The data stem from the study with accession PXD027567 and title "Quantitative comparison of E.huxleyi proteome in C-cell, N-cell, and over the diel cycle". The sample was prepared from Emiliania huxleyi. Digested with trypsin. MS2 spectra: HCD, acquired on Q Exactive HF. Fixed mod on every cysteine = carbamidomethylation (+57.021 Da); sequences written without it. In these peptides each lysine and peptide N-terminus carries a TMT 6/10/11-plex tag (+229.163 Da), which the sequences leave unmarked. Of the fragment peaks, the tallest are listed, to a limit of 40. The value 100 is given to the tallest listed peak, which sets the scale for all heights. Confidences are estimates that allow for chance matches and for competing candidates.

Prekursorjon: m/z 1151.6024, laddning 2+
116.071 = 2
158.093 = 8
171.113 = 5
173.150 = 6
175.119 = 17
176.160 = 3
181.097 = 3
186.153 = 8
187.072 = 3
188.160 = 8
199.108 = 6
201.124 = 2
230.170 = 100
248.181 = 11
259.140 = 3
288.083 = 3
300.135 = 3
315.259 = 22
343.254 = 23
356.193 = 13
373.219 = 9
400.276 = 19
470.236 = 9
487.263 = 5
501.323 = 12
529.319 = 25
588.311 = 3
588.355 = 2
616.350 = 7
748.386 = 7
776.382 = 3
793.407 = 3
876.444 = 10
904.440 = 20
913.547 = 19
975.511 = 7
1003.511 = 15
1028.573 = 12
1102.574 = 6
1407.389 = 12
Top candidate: LGESCQVVGDDLLVTNPTR (firm, 99%)
PTMs: only the fixed ones
Chemical formula: C94[13C]4H165N26[15N]O34S
Monoisotopic mass: 2301.1838 Da
Share of listed intensity explained: 88%
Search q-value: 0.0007
Fragment annotation:
ion	m/z
y1	175.119
y3	373.219
y4	487.263
y5	588.311
y8	913.547
y9	1028.573
b1	343.254
b2	400.276
b3	529.319
b4	616.350
b5	776.382
b6	904.440
b7	1003.511
b8	1102.574
y1-17	158.093
y2-17	259.140
y3-17	356.193
y4-17	470.236
a1	315.259
a3	501.323
a4	588.355
a5	748.386
a6	876.444
a7	975.511
int(PT-28)	171.113
int(PT-18)	181.097
int(GE)	187.072
int(PT)	199.108
int(VT)	201.124
int(GDD)	288.083
intact tag	230.170